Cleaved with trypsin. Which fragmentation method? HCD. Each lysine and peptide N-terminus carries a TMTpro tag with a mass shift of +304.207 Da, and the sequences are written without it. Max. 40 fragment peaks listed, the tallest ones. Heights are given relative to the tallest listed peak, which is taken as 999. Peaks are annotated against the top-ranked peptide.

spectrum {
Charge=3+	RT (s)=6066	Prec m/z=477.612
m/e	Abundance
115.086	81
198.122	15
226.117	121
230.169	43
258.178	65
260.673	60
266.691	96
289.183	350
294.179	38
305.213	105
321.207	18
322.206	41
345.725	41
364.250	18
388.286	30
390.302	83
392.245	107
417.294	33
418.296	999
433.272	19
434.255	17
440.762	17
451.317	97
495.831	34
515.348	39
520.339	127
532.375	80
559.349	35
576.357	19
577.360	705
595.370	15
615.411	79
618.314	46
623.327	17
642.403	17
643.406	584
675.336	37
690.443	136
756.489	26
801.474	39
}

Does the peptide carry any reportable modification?
Yes, it carries phosphorylation on S6.

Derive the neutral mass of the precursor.
Neutral mass = 3 × (m/z − 1.00728) = 1429.814 Da.

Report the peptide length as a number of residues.
7 residues in total.

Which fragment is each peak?
y(1) +K = 451.317, y(2) +S[Phospho] = 618.314, y(3) +G = 675.336, b(1) +L = 418.296, b(2) +P = 515.348, b(3) +Q = 643.406, b(4) +I = 756.489, y(2)-H3PO4 = 520.339, y(2)-H3PO4 2+ = 260.673, y(3)-H3PO4 = 577.360, y(3)-H3PO4 2+ = 289.183, y(4)-H3PO4 = 690.443, y(4)-H3PO4 2+ = 345.725, a(1) = 390.302, a(3) = 615.411, PQ-CO internal = 198.122, PQ internal = 226.117, whole tag = 305.213

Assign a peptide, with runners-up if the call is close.
* LPQIGS[Phospho]K: 0.99

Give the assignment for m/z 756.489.
m/z 756.489 corresponds to b(4), i.e. the first 4 residues (LPQI), charge 1+.

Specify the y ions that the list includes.
y1, y2 and y3.

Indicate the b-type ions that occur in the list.
b1, b2, b3 and b4.

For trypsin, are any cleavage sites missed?
No site was missed.